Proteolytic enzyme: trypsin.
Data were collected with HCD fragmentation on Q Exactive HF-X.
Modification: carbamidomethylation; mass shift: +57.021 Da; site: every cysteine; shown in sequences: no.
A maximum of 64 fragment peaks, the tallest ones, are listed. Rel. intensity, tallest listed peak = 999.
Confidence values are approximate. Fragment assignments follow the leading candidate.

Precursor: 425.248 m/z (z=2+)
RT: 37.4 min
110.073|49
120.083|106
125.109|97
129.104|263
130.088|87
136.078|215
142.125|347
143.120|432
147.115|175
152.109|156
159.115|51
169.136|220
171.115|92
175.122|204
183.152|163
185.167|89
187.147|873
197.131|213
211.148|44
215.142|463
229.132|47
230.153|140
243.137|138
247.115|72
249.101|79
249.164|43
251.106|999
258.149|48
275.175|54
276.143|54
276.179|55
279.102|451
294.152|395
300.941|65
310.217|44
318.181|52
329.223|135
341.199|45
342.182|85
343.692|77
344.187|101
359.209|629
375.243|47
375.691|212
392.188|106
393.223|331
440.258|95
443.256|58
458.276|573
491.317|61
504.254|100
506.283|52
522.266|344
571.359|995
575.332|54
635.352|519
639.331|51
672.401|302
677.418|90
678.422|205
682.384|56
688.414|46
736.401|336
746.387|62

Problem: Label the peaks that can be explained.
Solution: [(129.104, "y1-H2O"), (130.088, "y1-NH3"), (147.115, "y1"), (187.147, "a2"), (197.131, "b2-H2O"), (215.142, "b2"), (230.153, "y2-CH4SO"), (276.143, "y2-H2O"), (294.152, "y2"), (310.217, "b3-H2O"), (318.181, "y5(2+)"), (329.223, "y3-CH4SO"), (344.187, "int(TIE)"), (393.223, "y3"), (443.256, "int(TIEV)"), (504.254, "y4-H2O"), (522.266, "y4"), (635.352, "y5"), (672.401, "y6-CH4SO"), (736.401, "y6")]

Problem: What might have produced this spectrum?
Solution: LTIEVM[Oxidation]K
ID confidence: 99%

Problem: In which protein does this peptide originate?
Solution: Glycerol-3-phosphate dehydrogenase (glpD, A0A2X0PVG8, Brochothrix thermosphacta), residues 175 to 181 (not unique: other genes encoding it, 1).

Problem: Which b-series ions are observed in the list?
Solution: b2.

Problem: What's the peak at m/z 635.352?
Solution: mz=635.352; ion=y5; description=the last 5 residues (IEVMK), charge 1+

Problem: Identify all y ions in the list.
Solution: y1, y2, y3, y4, y5 and y6.